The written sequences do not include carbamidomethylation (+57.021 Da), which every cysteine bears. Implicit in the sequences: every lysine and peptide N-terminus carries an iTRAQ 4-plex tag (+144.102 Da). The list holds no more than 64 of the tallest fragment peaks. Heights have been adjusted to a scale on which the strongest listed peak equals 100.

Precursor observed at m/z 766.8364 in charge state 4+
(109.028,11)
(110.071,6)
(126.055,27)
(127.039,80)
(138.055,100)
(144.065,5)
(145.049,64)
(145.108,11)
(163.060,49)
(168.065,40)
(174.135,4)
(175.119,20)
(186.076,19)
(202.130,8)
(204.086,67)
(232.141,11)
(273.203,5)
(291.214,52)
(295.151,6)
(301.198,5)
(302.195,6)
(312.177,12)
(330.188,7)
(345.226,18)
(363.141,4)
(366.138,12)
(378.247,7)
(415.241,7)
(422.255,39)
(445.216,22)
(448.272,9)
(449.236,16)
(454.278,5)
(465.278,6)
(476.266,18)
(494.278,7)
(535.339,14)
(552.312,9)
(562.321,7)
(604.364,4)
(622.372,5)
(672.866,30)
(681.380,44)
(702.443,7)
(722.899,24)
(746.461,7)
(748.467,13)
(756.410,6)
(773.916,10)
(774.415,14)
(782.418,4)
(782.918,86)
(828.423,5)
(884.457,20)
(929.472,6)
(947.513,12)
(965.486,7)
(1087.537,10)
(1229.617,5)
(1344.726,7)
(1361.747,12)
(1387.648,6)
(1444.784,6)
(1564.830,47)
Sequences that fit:
  GVN(HexNAc2Hex8)GSQLLHHR, probability 0.90
Modified residues: an N-glycan of composition HexNAc2Hex8 on N3
Molecular formula: C119[13C]3H202N23[15N]O66
Monoisotopic mass: 3063.3259 Da
Mass error: -3.1 ppm
Explained intensity: 48%
Cleavages seen: 7 of 10
From protein: Sperm-associated antigen 11B (Spag11b, Q3UW43)
Residues: 47-57
Neutral mass: 3063.316 Da
Peak assignments:
(109.028,11) (?)
(110.071,6) (imm(H))
(126.055,27) (?)
(127.039,80) (?)
(138.055,100) (HexNAc fragment oxonium)
(144.065,5) (HexNAc fragment oxonium)
(145.049,64) (?)
(145.108,11) (cleaved tag)
(163.060,49) (?)
(168.065,40) (HexNAc-2H2O oxonium)
(174.135,4) (a1)
(175.119,20) (y1)
(186.076,19) (HexNAc-H2O oxonium)
(202.130,8) (b1)
(204.086,67) (HexNAc oxonium)
(232.141,11) (?)
(273.203,5) (a2)
(291.214,52) (?)
(295.151,6) (y2-NH3)
(301.198,5) (b2)
(302.195,6) (?)
(312.177,12) (y2)
(330.188,7) (?)
(345.226,18) (?)
(363.141,4) (?)
(366.138,12) (HexHexNAc oxonium)
(378.247,7) (?)
(415.241,7) (b3)
(422.255,39) (?)
(445.216,22) (?)
(448.272,9) (?)
(449.236,16) (y3)
(454.278,5) (?)
(465.278,6) (?)
(476.266,18) (?)
(494.278,7) (?)
(535.339,14) (?)
(552.312,9) (?)
(562.321,7) (y4)
(604.364,4) (?)
(622.372,5) (?)
(672.866,30) (?)
(681.380,44) (Y0²⁺)
(702.443,7) (?)
(722.899,24) (?)
(746.461,7) (?)
(748.467,13) (?)
(756.410,6) (?)
(773.916,10) (?)
(774.415,14) (?)
(782.418,4) (b7-H2O)
(782.918,86) (Y1²⁺)
(828.423,5) (?)
(884.457,20) (Y2²⁺)
(929.472,6) (?)
(947.513,12) (y8)
(965.486,7) (Y3²⁺)
(1087.537,10) (?)
(1229.617,5) (?)
(1344.726,7) (?)
(1361.747,12) (Y0)
(1387.648,6) (?)
(1444.784,6) (?)
(1564.830,47) (Y1)

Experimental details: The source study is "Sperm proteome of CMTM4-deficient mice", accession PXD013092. Species of origin: Mus musculus. Conditions of this sample: material: sperm; itraq mix: Cmtm4 knockout and wild type. Peptides were generated by digestion with trypsin. The instrument used was Q Exactive.